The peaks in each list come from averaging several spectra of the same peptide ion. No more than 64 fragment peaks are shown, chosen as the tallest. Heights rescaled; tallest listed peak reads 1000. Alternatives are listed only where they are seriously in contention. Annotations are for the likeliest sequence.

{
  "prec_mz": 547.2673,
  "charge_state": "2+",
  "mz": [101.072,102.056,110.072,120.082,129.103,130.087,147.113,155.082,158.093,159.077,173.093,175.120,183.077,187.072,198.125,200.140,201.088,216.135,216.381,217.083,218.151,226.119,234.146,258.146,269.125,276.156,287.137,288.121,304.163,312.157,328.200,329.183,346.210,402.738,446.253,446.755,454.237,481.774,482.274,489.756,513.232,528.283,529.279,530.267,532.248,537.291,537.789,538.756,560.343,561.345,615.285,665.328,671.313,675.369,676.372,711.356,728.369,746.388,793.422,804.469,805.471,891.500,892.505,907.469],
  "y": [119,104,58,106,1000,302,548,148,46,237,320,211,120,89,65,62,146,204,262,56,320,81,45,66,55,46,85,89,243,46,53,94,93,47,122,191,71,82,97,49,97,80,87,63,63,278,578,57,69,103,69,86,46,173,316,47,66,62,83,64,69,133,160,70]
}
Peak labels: 147.11 y1, 276.16 y2, 665.33 y5, 793.42 y6, 907.47 y7, 454.24 y7(2+), 489.76 y8(2+), 187.07 b2, 671.31 b6, 129.10 y1-18, 130.09 y1-17, 258.15 y2-18, 159.08 a2, 538.76 precursor-17(2+), 101.07 immonium Q, 102.06 immonium E, 120.08 immonium F
Putative peptide: DANKQNFEK (99%)
Elemental formula: C46H72N14O17 | Monoisotopic mass: 1092.5200 Da | Explained intensity: 34% | Residues the ladder does not order: Q5-N6

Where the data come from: Sampled organism(s): Escherichia coli. Fragmentation was done with HCD.